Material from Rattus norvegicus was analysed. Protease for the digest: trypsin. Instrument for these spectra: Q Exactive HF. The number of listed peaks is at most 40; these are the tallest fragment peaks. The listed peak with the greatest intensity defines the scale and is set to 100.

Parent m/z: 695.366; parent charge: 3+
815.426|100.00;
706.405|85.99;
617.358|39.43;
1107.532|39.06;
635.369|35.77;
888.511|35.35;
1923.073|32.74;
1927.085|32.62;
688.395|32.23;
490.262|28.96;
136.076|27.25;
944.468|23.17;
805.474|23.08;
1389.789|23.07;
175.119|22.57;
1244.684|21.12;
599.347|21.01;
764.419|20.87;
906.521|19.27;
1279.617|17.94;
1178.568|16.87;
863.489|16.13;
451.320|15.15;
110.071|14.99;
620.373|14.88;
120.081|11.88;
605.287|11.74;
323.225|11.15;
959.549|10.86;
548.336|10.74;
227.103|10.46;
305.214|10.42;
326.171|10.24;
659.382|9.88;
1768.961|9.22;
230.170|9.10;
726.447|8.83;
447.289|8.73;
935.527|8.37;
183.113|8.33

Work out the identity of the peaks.
175.119: y1, 490.262: y4, 605.287: y5, 815.426: y7, 944.468: y8, 1107.532: y9, 1178.568: y10, 1279.617: y11, 447.289: b2, 548.336: b3, 635.369: b4, 706.405: b5, 805.474: b6, 906.521: b7, 617.358: b4-H2O, 688.395: b5-H2O, 888.511: b7-H2O, 959.549: b8-H2O, 227.103: int(EP), 326.171: int(PLD), 136.076: Imm-Y, 305.214: whole tag

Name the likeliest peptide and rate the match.
  [+304.2071]-AATSAVTAYEPLDSLDR, probability 99%

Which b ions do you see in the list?
b2, b3, b4, b5, b6 and b7.